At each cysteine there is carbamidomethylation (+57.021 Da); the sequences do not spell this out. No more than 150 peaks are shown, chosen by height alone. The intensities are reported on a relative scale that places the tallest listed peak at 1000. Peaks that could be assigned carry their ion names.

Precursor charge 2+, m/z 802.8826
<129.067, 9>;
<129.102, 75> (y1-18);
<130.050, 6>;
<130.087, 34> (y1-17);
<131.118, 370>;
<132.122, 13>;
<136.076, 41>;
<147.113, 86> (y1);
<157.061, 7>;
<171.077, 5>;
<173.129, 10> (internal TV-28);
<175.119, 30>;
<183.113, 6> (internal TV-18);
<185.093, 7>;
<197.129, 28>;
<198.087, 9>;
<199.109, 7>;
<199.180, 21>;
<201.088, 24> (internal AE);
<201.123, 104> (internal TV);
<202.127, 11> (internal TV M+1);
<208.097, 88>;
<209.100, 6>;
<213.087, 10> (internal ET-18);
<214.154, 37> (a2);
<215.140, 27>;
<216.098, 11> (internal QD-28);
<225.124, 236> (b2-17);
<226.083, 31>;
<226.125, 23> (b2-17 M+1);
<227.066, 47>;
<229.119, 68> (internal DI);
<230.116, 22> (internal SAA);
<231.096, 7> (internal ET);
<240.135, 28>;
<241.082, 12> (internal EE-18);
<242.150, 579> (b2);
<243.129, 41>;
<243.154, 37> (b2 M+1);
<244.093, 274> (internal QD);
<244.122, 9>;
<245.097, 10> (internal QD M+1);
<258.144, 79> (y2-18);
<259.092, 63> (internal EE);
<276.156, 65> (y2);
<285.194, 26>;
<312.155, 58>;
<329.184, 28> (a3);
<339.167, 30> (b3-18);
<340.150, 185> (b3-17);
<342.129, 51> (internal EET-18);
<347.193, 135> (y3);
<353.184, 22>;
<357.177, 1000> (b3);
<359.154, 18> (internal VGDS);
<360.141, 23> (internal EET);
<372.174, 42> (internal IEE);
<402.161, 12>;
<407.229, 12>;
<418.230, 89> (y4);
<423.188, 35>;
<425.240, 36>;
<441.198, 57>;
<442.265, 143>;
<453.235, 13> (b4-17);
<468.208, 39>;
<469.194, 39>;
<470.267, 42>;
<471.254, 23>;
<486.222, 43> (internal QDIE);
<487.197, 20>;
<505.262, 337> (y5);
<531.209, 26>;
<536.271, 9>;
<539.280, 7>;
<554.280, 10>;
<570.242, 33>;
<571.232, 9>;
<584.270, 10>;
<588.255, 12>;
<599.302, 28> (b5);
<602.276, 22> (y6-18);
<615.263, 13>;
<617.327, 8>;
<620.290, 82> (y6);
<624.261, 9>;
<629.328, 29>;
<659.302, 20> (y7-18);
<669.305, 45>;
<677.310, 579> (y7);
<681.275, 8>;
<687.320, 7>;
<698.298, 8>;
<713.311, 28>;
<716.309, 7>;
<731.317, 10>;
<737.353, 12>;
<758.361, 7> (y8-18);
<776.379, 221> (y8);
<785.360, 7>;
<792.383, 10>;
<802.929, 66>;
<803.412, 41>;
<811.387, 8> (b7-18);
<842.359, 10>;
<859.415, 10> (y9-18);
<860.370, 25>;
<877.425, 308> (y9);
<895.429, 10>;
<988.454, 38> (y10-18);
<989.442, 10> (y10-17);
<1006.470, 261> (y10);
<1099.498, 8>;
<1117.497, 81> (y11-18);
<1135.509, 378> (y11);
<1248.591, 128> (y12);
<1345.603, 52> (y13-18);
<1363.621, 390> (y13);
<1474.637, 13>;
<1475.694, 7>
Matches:
- LQDIEETVGDSAAEK (prob. 99%)
Cleavages seen: 13 of 14
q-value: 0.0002
From protein: Glutamate synthase [NADH] (BJF96_g897, A0AA44WRF6)
Position in protein: 1586-1600
Organism: Verticillium dahliae
Residues whose order the peaks leave open: L1-Q2

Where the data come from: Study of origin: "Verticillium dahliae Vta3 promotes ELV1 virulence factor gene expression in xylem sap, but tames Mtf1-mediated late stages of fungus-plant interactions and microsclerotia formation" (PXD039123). The analysed material came from Verticillium dahliae JR2. Sample details: strain: JR2; material: mycelium; medium: potato dextrose medium; time: 5 days growth; extract: GFP-Trap pull-down eluate. Proteolytic enzyme: trypsin. These spectra were measured on Q Exactive HF. Charge deconvolution was applied to those fragments whose charge was readable.